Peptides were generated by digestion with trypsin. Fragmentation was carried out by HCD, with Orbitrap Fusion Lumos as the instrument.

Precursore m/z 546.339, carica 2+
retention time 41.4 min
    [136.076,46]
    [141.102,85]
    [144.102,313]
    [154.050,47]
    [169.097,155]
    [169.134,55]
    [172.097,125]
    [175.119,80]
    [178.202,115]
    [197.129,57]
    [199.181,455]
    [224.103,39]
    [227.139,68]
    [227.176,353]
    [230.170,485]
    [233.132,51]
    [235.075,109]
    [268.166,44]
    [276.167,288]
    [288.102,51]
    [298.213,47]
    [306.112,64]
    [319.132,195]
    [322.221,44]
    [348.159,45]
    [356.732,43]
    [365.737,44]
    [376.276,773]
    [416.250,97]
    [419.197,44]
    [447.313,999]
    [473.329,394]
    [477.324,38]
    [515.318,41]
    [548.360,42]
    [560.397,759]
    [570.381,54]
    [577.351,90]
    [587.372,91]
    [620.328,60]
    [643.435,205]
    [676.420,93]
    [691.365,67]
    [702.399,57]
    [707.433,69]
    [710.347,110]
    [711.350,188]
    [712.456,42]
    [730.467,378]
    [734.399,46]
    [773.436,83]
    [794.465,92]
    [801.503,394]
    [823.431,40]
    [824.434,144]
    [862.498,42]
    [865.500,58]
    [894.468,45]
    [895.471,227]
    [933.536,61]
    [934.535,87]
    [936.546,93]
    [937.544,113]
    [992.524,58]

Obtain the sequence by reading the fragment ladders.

The neutral mass is 1090.663 Da for the 2+ precursor at m/z 546.339.

For the y series, read from the C-terminus and start from water plus a proton (19.018):
y1 376.276: +357.258 = K(+229.16)
y2 447.313: +71.037 = A
y3 560.397: +113.084 = L/I
y4 707.433: +147.036 = M(+15.99)
y5 794.465: +87.032 = S
y6 865.500: +71.035 = A
Last y ion to MH+: 226.17 = maybe L/I + L/I

Take a proton (1.007) as the start and read the b series from the N-terminus:
b2 227.176: +226.169 = maybe L/I + L/I
b3 298.213: +71.037 = A

From these steps alone: <226.169>ASM(ox)LAK(tmt). Any L could be I.

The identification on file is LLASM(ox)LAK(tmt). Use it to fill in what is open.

The gap of 226.169 is LL, calculated 226.168.
Peptide mass: 1090.662 Da (calculated).

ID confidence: firm, 99%
Annotation: 199.181: a_2, 227.176: b_2, 230.170: tag ion, 288.102: int ASM(ox)-18, 298.213: b_3, 306.112: int ASM(ox), 348.159: int SM(ox)L, 376.276: y_1, 419.197: int LASM(ox), 447.313: y_2, 560.397: y_3, 643.435: y_4-64, 707.433: y_4, 730.467: y_5-64, 794.465: y_5, 801.503: y_6-64, 865.500: y_6